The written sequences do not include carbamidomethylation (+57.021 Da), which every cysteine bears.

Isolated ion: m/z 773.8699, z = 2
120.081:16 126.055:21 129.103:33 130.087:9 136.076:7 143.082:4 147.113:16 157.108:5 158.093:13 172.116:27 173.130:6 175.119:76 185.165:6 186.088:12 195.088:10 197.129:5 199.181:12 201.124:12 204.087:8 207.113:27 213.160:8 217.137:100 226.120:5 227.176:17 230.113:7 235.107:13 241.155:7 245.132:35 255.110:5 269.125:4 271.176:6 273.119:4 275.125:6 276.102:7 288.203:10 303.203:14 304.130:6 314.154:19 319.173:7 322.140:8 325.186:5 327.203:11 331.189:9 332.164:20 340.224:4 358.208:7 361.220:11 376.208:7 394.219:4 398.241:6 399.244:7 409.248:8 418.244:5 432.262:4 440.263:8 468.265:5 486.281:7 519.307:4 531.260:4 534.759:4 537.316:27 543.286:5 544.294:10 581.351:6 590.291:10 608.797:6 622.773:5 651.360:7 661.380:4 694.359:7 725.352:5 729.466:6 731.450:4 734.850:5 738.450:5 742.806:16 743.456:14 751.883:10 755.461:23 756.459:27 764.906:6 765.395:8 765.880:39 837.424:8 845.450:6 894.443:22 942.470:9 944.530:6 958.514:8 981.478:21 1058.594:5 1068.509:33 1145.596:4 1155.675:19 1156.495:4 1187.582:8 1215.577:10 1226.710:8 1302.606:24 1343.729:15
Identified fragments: 147.113 = y1; 303.203 = y3; 440.263 = y4; 537.316 = y5; 651.360 = y6; 837.424 = y8; 894.443 = y9; 981.478 = y10; 1068.509 = y11; 534.759 = y11 2+; 1215.577 = y12; 1302.606 = y13; 245.132 = b2; 332.164 = b3; 622.773 = b12 2+; 129.103 = y1-H2O; 130.087 = y1-NH3; 314.154 = b3-H2O; 217.137 = a2; 304.130 = internal SFS-H2O; 322.140 = internal SFS; 120.081 = F immonium
Top candidate: MISFSSGGENPHGVK
Reliability: almost certain, 99%
Modified residues: none
Precursor error: +0.4 ppm
Protein match: Prolyl 3-hydroxylase 2 (P3H2, Q8IVL5)
Position in protein: 641-655
Precursor neutral mass: 1545.725 Da
Residues whose order the peaks leave open: M1-I2, G8-E9, G13-V14

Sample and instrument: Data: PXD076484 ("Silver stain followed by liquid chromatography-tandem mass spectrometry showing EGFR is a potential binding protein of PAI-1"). The sample is from Homo sapiens. The sample: strain: Panc-1; material: pancreatic ductal adenocarcinoma cells; treatment: pull-down with bait Flag-PAI-1; extract: anti-Flag immunoprecipitate. Protein cleavage by trypsin. Recorded with HCD fragmentation (instrument: Q Exactive Plus).